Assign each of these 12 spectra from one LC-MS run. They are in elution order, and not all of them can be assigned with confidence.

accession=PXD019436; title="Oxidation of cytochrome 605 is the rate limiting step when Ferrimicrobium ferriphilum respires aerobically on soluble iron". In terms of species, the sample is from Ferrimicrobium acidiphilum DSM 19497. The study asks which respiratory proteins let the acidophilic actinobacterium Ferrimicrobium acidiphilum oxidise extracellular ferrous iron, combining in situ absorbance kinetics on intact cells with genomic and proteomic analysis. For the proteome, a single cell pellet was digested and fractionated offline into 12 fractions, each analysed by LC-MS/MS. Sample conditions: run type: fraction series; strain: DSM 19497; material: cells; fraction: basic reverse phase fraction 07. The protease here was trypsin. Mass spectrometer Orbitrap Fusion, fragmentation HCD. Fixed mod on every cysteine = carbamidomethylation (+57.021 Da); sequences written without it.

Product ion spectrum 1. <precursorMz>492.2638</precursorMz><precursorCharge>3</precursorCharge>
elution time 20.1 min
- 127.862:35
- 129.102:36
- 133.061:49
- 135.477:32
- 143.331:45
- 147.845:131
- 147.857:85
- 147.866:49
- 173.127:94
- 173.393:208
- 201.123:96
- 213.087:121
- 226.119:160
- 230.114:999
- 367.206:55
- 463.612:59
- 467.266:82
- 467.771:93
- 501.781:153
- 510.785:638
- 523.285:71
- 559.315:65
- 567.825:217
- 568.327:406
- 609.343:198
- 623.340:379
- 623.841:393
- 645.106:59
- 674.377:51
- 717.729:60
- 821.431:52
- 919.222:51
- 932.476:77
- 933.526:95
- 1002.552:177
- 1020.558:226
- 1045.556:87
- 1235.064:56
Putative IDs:
1. SILHRPTGASPQPN (90%)
Formula: C63H103N21O20
Error: +0.5 ppm
Organism: Ferrimicrobium acidiphilum
Peaks accounted for: {"133.061": "y(1)", "173.127": "a(2)", "201.123": "b(2)", "213.087": "y(2)-NH3", "226.119": "PQ internal", "230.114": "y(2)", "467.266": "b(9)^2", "467.771": "b(9)^2 isotope", "501.781": "b(10)-H2O^2", "510.785": "b(10)^2", "559.315": "b(11)^2", "623.340": "b(12)^2", "623.841": "b(12)^2 isotope", "933.526": "b(9)", "1002.552": "b(10)-H2O", "1020.558": "b(10)"}

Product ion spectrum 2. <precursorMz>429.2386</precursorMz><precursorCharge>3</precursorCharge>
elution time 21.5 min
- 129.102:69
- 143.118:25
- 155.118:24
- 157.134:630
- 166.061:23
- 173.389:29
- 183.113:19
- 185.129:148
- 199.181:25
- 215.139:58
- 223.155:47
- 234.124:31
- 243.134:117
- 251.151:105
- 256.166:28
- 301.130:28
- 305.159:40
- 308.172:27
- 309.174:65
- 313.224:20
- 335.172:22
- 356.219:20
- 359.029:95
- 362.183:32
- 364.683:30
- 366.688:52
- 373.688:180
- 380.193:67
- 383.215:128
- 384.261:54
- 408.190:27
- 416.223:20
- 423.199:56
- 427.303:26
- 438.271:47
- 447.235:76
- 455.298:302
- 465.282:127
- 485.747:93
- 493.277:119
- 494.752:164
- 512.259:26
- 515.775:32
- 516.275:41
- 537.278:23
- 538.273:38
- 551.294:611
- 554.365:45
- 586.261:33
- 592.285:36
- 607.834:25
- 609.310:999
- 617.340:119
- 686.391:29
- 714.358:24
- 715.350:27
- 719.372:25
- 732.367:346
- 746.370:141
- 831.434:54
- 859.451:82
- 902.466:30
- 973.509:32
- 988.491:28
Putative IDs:
1. AIIELHPEHRA (99%)
Formula: C57H92N18O16
Error: +0.1 ppm
Organism: Ferrimicrobium acidiphilum
Peaks accounted for: {"157.134": "a(2)", "185.129": "b(2)", "215.139": "IE-CO internal", "223.155": "LH-CO internal", "243.134": "IE internal", "251.151": "LH internal", "305.159": "y(5)^2", "356.219": "IIE internal", "362.183": "ELH-H2O internal", "364.683": "y(6)-H2O^2", "373.688": "y(6)^2", "380.193": "ELH internal", "383.215": "y(3)", "485.747": "y(8)-H2O^2", "493.277": "IELH internal", "494.752": "y(8)^2", "512.259": "y(4)", "551.294": "y(9)^2", "592.285": "y(5)-NH3", "607.834": "y(10)^2", "609.310": "y(5)", "746.370": "y(6)", "859.451": "y(7)", "988.491": "y(8)"}

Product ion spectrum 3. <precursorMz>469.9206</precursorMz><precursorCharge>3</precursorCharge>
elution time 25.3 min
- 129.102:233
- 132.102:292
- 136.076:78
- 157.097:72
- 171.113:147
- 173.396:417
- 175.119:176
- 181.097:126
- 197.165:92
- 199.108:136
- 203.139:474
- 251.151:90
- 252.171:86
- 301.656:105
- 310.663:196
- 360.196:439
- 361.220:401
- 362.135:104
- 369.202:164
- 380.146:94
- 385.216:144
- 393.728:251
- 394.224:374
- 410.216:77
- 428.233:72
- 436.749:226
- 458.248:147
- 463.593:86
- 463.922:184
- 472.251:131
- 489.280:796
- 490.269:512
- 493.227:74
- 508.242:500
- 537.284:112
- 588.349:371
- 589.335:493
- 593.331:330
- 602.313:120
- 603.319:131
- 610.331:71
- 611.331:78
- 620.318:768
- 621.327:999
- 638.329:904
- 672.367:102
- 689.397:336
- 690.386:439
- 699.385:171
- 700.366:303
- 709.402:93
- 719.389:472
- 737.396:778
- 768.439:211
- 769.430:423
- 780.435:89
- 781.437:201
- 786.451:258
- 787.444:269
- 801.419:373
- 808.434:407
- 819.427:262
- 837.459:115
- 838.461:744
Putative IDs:
1. KYSEIPTVQ[Deamidated]SVR (65%)
2. KYSEIPTVQSVR with an M+1 precursor (30%)
Either deamidation, or the instrument picked a heavier isotope.
Organism: Ferrimicrobium acidiphilum
Peaks accounted for for the first candidate: {"136.076": "imm Y", "175.119": "y(1)", "181.097": "b(3)-H2O^2", "361.220": "y(3)", "362.135": "YSE-H2O internal", "380.146": "YSE internal", "385.216": "y(7)-H2O^2", "394.224": "y(7)^2", "410.216": "b(7)^2", "463.922": "parent-H2O^3", "472.251": "y(4)-H2O", "490.269": "y(4)", "493.227": "YSEI internal", "508.242": "b(4)", "589.335": "y(5)", "593.331": "a(5)", "603.319": "b(5)-H2O", "621.327": "b(5)", "672.367": "y(6)-H2O", "690.386": "y(6)", "700.366": "b(6)-H2O", "769.430": "y(7)-H2O", "787.444": "y(7)", "801.419": "b(7)-H2O", "819.427": "b(7)"}

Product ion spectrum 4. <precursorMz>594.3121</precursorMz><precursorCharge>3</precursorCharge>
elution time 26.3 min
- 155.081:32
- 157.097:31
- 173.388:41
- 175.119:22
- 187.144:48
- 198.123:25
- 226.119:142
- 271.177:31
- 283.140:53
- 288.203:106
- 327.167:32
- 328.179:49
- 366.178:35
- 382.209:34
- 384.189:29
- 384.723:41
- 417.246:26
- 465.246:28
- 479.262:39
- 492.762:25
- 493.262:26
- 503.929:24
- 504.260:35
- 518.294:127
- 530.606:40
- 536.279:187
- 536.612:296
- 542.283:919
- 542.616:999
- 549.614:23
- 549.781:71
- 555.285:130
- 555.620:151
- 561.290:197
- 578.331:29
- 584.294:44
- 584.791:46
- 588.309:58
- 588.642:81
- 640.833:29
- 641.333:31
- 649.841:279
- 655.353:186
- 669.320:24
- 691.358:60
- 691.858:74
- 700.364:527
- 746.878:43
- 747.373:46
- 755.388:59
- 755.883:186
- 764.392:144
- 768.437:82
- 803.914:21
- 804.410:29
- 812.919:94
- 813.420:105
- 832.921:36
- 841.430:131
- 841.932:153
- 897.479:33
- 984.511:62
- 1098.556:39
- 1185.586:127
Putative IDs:
1. VGPQTISNSQ[Deamidated]LHTELR (99%)
Formula: C75H125N23O27
Error: +1.7 ppm
Organism: Ferrimicrobium acidiphilum
Peaks accounted for: {"155.081": "GP internal", "157.097": "b(2)", "175.119": "y(1)", "198.123": "PQ-CO internal", "226.119": "PQ internal", "271.177": "y(2)-NH3", "283.140": "GPQ internal", "288.203": "y(2)", "327.167": "PQT internal", "328.179": "y(5)^2", "382.209": "b(4)", "384.189": "GPQT internal", "384.723": "y(6)^2", "417.246": "y(3)", "465.246": "b(5)-H2O", "492.762": "y(8)^2", "493.262": "y(8)^2 isotope", "518.294": "y(4)", "542.283": "y(14)^3", "542.616": "y(14)^3 isotope", "549.781": "y(9)^2", "561.290": "y(15)^3", "578.331": "b(6)-H2O", "584.294": "y(10)-H2O^2", "584.791": "y(10)-H2O^2 isotope", "588.309": "parent-H2O^3", "588.642": "parent-NH3^3", "640.833": "y(11)-H2O^2", "641.333": "y(11)-H2O^2 isotope", "649.841": "y(11)^2", "655.353": "y(5)", "691.358": "y(12)-H2O^2", "691.858": "y(12)-H2O^2 isotope", "700.364": "y(12)^2", "747.373": "b(14)^2", "755.388": "y(13)-H2O^2", "755.883": "y(13)-NH3^2", "764.392": "y(13)^2", "768.437": "y(6)", "803.914": "b(15)^2", "804.410": "y(14)-NH3^2", "812.919": "y(14)^2", "813.420": "y(14)^2 isotope", "832.921": "y(15)-NH3^2", "841.430": "y(15)^2", "841.932": "y(15)^2 isotope", "897.479": "y(7)", "984.511": "y(8)", "1098.556": "y(9)", "1185.586": "y(10)"}

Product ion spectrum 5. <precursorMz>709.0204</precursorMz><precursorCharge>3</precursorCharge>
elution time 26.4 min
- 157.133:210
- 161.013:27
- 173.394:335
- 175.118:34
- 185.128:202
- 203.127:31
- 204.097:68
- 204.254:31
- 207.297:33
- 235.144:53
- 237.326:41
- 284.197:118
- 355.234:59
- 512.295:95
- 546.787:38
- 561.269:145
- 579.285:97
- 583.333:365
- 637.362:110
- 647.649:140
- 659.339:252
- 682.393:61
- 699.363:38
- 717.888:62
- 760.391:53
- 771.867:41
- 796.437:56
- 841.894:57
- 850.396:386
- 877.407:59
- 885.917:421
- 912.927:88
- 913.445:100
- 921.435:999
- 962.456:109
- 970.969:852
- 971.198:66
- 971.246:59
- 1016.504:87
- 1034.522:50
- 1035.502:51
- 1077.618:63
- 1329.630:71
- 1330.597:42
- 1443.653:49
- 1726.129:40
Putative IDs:
1. AIVAAGAREDMEN[Deamidated]NVASLHR (75%)
Peaks accounted for: {"157.133": "a(2)", "175.118": "y(1)", "185.128": "b(2)", "284.197": "b(3)", "355.234": "b(4)", "512.295": "y(4)", "583.333": "y(5)", "647.649": "y(18)^3", "682.393": "y(6)", "771.867": "b(15)^2", "796.437": "y(7)", "841.894": "b(17)-H2O^2", "850.396": "y(15)^2", "877.407": "y(16)-NH3^2", "885.917": "y(16)^2", "912.927": "y(17)-NH3^2", "921.435": "y(17)^2", "962.456": "y(18)-NH3^2", "970.969": "y(18)^2", "1443.653": "b(14)"}

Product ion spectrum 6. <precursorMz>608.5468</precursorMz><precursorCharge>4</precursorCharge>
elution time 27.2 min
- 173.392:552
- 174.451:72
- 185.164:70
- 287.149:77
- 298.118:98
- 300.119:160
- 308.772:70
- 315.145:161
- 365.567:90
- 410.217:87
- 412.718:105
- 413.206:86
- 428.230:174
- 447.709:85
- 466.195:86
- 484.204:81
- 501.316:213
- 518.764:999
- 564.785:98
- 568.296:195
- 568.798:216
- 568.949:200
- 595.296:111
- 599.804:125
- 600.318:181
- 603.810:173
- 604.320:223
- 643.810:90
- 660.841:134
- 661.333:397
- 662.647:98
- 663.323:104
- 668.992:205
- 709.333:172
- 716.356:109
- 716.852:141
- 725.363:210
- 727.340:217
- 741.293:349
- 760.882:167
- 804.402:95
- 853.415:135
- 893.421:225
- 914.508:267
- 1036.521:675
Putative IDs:
1. QWIPSDPSAQN[Deamidated]AVPDAHDPTKR (60%)
2. QWIPSDPSAQ[Deamidated]NAVPDAHDPTKR (35%)
The peaks do not settle the modification site.
Organism: Ferrimicrobium acidiphilum
Peaks accounted for for the first candidate: {"287.149": "a(2)", "298.118": "b(2)-NH3", "300.119": "PSD internal", "315.145": "b(2)", "410.217": "b(3)-H2O", "412.718": "y(7)^2", "413.206": "IPSD internal", "428.230": "b(3)", "484.204": "PSDPS internal", "501.316": "y(4)", "518.764": "y(9)^2", "568.296": "y(10)^2", "568.798": "y(10)^2 isotope", "568.949": "y(16)^3", "595.296": "b(5)-NH3", "603.810": "y(11)^2", "661.333": "y(12)^2", "709.333": "b(6)-H2O", "716.356": "y(13)-H2O^2", "716.852": "y(13)-NH3^2", "725.363": "y(13)^2", "727.340": "b(6)", "760.882": "y(14)^2", "804.402": "y(15)^2", "893.421": "b(8)-H2O", "1036.521": "y(9)"}

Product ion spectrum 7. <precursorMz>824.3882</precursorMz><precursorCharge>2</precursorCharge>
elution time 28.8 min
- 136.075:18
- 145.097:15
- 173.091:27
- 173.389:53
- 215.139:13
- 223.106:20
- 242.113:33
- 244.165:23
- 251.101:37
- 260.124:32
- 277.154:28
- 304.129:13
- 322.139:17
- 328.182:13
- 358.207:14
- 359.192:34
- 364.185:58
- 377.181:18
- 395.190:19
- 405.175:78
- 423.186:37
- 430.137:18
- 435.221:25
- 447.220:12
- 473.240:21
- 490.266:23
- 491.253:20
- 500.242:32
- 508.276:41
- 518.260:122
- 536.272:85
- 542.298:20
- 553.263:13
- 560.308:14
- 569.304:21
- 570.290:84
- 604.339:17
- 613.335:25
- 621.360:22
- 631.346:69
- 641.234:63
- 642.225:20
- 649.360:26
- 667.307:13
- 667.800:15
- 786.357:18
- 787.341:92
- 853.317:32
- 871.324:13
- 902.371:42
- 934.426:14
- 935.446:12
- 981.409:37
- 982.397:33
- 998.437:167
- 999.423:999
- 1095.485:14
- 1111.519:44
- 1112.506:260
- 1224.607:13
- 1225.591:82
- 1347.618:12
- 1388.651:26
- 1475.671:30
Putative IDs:
1. TASYLLPDGCPNPN[Deamidated]K (85%)
2. TASYLLPDGCPN[Deamidated]PNK (10%)
The peaks do not settle the modification site.
Formula: C71H110N18O25S
Error: +0.5 ppm
Organism: Ferrimicrobium acidiphilum
Peaks accounted for for the first candidate: {"136.075": "imm Y", "145.097": "a(2)", "173.091": "b(2)", "223.106": "SY-CO internal", "242.113": "b(3)-H2O", "251.101": "SY internal", "260.124": "b(3)", "277.154": "YL internal", "304.129": "ASY-H2O internal", "322.139": "ASY internal", "359.192": "y(3)", "364.185": "SYL internal", "395.190": "a(4)", "405.175": "b(4)-H2O", "423.186": "b(4)", "430.137": "PDGC internal", "435.221": "ASYL internal", "473.240": "y(4)", "508.276": "a(5)", "518.260": "b(5)-H2O", "536.272": "b(5)", "553.263": "y(5)-NH3", "570.290": "y(5)", "621.360": "a(6)", "631.346": "b(6)-H2O", "641.234": "PDGCPN internal", "649.360": "b(6)", "787.341": "y(7)", "902.371": "y(8)", "981.409": "y(9)-H2O", "982.397": "y(9)-NH3", "999.423": "y(9)", "1095.485": "y(10)-NH3", "1112.506": "y(10)", "1225.591": "y(11)", "1388.651": "y(12)", "1475.671": "y(13)"}

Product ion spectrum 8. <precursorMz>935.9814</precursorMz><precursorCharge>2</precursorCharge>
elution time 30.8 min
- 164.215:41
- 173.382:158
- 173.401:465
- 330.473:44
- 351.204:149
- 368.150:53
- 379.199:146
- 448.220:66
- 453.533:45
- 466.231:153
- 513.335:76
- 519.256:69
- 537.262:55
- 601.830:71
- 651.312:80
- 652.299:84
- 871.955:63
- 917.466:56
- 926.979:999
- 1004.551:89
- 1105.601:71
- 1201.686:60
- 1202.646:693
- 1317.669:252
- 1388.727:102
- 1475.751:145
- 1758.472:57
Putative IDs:
1. QPGLSAN[Deamidated]PTGAQ[Deamidated]YAGPIVK (90%)
Formula: C83H131N21O28
Error: +0.5 ppm
Organism: Ferrimicrobium acidiphilum
Peaks accounted for: {"379.199": "b(4)-NH3", "466.231": "b(5)-NH3", "513.335": "y(5)", "537.262": "b(6)-NH3", "601.830": "y(12)^2", "651.312": "b(7)-H2O", "652.299": "b(7)-NH3", "871.955": "y(18)^2", "926.979": "parent-H2O^2", "1004.551": "y(10)", "1105.601": "y(11)", "1202.646": "y(12)", "1317.669": "y(13)", "1388.727": "y(14)", "1475.751": "y(15)"}

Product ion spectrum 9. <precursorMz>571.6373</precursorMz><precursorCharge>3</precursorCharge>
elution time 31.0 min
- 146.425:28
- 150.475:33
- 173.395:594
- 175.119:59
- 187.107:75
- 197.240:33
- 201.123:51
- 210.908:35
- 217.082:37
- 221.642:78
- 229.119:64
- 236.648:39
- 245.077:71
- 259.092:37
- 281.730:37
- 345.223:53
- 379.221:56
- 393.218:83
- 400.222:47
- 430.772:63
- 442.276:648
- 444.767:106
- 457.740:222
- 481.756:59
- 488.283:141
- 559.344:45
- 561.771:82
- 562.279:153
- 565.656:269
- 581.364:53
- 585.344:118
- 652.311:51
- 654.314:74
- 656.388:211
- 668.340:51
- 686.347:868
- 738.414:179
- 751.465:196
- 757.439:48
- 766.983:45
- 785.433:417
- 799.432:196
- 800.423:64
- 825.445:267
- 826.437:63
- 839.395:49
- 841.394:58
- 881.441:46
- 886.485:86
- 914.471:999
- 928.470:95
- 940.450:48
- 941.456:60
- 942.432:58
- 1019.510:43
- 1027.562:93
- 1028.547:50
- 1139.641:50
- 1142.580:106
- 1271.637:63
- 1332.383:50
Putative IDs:
1. FARPLAEEIDEPLGR (99%)
Formula: C76H121N21O24
Error: +0.4 ppm
Organism: Ferrimicrobium acidiphilum
Peaks accounted for: {"175.119": "y(1)", "201.123": "ID-CO internal", "217.082": "DE-CO internal", "221.642": "y(4)^2", "229.119": "ID internal", "245.077": "DE internal", "259.092": "EE internal", "345.223": "y(3)", "393.218": "b(7)^2", "400.222": "y(7)^2", "442.276": "y(4)", "457.740": "b(8)^2", "585.344": "b(5)", "656.388": "b(6)", "668.340": "y(6)-H2O", "686.347": "y(6)", "757.439": "a(7)", "785.433": "b(7)", "799.432": "y(7)", "914.471": "b(8)", "928.470": "y(8)", "1027.562": "b(9)", "1142.580": "b(10)", "1271.637": "b(11)"}

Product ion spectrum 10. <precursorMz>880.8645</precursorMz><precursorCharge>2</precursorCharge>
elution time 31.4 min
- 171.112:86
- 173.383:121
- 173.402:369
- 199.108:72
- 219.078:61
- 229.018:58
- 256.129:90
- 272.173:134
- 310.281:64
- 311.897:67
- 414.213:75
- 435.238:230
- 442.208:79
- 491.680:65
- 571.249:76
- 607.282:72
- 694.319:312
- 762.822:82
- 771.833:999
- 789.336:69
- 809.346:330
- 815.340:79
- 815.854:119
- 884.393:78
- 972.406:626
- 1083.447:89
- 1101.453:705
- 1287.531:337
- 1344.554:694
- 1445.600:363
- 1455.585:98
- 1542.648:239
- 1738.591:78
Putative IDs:
1. MSPTGWEYDSGDYPR (99%)
Formula: C77H105N19O27S
Error: -0.2 ppm
Organism: Ferrimicrobium acidiphilum
Peaks accounted for: {"171.112": "PT-CO internal", "199.108": "PT internal", "219.078": "b(2)", "256.129": "PTG internal", "272.173": "y(2)", "435.238": "y(3)", "442.208": "PTGW internal", "571.249": "PTGWE internal", "607.282": "y(5)", "694.319": "y(6)", "762.822": "y(13)-H2O^2", "771.833": "y(13)^2", "789.336": "b(7)", "809.346": "y(7)", "815.340": "y(14)^2", "972.406": "y(8)", "1083.447": "y(9)-H2O", "1101.453": "y(9)", "1287.531": "y(10)", "1344.554": "y(11)", "1445.600": "y(12)", "1542.648": "y(13)"}

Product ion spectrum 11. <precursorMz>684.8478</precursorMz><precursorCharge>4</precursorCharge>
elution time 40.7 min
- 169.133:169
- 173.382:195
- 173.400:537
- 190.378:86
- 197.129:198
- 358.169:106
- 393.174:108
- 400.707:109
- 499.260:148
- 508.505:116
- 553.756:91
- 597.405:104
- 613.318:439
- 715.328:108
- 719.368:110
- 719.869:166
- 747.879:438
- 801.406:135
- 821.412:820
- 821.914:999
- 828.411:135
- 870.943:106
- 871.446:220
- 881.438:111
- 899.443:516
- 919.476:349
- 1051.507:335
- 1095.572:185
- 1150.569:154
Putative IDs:
1. FLHDW[Oxidation]LAPVFGSSLVSYHLSSTEK (35%)
Peaks accounted for: {"169.133": "PV-CO internal", "197.129": "PV internal", "358.169": "b(5)^2", "613.318": "y(17)^3", "715.328": "b(5)", "719.368": "y(13)^2", "719.869": "y(13)^2 isotope", "747.879": "y(14)^2", "801.406": "y(7)", "821.412": "y(15)^2", "821.914": "y(15)^2 isotope", "828.411": "b(6)", "870.943": "y(16)^2", "871.446": "a(7)", "881.438": "b(7)-H2O", "899.443": "b(7)", "919.476": "y(17)^2", "1051.507": "y(9)", "1095.572": "b(9)", "1150.569": "y(10)"}

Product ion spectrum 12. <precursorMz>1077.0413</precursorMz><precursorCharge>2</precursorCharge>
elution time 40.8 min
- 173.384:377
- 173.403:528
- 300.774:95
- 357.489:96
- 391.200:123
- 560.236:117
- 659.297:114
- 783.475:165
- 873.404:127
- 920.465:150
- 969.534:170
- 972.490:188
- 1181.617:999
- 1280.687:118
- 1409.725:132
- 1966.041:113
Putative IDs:
1. VVDPFGEEVPDGQ[Deamidated]PGELLVR (85%)
Formula: C96H149N23O33
Error: -0.4 ppm
Organism: Ferrimicrobium acidiphilum
Peaks accounted for: {"560.236": "PFGEE internal", "783.475": "y(7)", "873.404": "b(8)", "920.465": "y(17)^2", "969.534": "y(9)", "1181.617": "y(11)", "1280.687": "y(12)", "1409.725": "y(13)"}